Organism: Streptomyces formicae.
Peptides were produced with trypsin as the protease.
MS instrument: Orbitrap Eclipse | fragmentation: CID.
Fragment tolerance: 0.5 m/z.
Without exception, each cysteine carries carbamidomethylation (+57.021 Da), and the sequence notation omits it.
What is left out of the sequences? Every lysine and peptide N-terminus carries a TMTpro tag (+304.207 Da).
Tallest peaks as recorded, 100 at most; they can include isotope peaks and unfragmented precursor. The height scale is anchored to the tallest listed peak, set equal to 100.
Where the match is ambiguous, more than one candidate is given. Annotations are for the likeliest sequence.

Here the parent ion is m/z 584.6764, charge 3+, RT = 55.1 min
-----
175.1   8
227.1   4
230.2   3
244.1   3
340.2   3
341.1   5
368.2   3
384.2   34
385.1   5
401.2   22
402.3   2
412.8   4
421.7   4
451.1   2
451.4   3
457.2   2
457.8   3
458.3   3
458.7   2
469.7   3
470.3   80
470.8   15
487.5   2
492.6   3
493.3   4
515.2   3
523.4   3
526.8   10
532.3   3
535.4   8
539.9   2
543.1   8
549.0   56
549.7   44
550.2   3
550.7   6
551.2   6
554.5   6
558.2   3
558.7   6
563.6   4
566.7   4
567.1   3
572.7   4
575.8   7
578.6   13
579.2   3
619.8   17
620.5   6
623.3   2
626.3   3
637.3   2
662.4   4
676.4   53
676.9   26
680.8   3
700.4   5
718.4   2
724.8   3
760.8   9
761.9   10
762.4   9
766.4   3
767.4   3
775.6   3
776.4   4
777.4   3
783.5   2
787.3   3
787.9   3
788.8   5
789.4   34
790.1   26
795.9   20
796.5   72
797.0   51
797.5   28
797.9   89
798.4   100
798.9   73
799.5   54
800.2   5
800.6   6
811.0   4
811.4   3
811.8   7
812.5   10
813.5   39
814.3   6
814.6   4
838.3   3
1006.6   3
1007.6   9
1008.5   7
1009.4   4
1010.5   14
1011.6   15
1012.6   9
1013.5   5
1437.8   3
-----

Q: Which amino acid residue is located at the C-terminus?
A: R (arginine).

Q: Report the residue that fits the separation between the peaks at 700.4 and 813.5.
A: Measured gap 113.1 versus residue mass 113.1: a match to leucine or isoleucine (L/I).

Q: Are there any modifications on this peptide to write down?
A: Negative.

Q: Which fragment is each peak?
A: {"175.1": "y1+ +R", "401.2": "y3+ +PE", "700.4": "y6+ +DAI", "813.5": "y7+ +L", "470.3": "b3++ +SKD", "526.8": "b4++ +L", "619.8": "b6++ +DA", "676.4": "b7++ +I", "789.4": "b9++ +PE", "384.2": "y3-NH3+", "796.5": "a2+", "578.6": "parent-H2O+++", "385.1": "y3-NH3+ iso1", "402.3": "y3+ iso1", "814.3": "y7+ iso1"}

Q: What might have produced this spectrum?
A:
1. SKDLDAIPER, probability 0.99

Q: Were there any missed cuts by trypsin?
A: The missed-cleavage count is 1, with no cut after K2.

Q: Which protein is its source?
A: Probable cytochrome c oxidase subunit 2 (KY5_2141c, A0A291Q615), residues 154 to 163.

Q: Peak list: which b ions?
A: b3, b4, b6, b7 and b9.

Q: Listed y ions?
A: y1, y3, y6 and y7.